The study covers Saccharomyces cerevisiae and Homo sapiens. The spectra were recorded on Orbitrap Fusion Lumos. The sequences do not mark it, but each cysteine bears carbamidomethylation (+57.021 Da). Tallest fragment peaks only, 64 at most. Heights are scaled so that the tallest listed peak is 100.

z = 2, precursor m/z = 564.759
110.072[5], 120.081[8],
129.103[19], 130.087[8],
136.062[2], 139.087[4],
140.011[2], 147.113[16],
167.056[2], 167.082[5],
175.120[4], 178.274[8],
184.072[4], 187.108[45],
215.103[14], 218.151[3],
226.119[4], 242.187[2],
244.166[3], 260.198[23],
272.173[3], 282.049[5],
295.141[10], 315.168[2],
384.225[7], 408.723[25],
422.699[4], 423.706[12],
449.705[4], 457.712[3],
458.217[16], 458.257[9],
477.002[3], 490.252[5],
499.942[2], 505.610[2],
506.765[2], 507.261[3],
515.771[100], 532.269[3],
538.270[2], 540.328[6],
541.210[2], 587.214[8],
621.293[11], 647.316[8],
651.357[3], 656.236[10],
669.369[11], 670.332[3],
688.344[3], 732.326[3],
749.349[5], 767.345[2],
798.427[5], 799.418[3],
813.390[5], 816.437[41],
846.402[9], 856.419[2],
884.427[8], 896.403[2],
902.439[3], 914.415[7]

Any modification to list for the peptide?
Yes: phosphorylation on S7.

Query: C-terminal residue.
K, that is, lysine.

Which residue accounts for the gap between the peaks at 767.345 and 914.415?
Observed 147.070, residue mass 147.068, matched to phenylalanine (F).

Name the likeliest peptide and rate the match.
DVFERPS(ph)AK (near certain, 99%)

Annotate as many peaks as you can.
m/z 120.081: imm(F)
m/z 129.103: y1-H2O
m/z 130.087: y1-NH3
m/z 147.113: y1
m/z 187.108: a2
m/z 215.103: b2
m/z 218.151: y2
m/z 384.225: y4-H3PO4
m/z 408.723: y7-H3PO4++
m/z 457.712: y7++
m/z 458.257: y8-H3PO4++
m/z 515.771: p-H3PO4++
m/z 540.328: y5-H3PO4
m/z 647.316: b5
m/z 669.369: y6-H3PO4
m/z 767.345: y6
m/z 813.390: b7-H3PO4
m/z 816.437: y7-H3PO4
m/z 884.427: b8-H3PO4
m/z 896.403: y7-H2O
m/z 914.415: y7

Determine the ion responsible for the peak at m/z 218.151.
The peak at m/z 218.151 is y2: the last 2 residues (AK), charge 1+.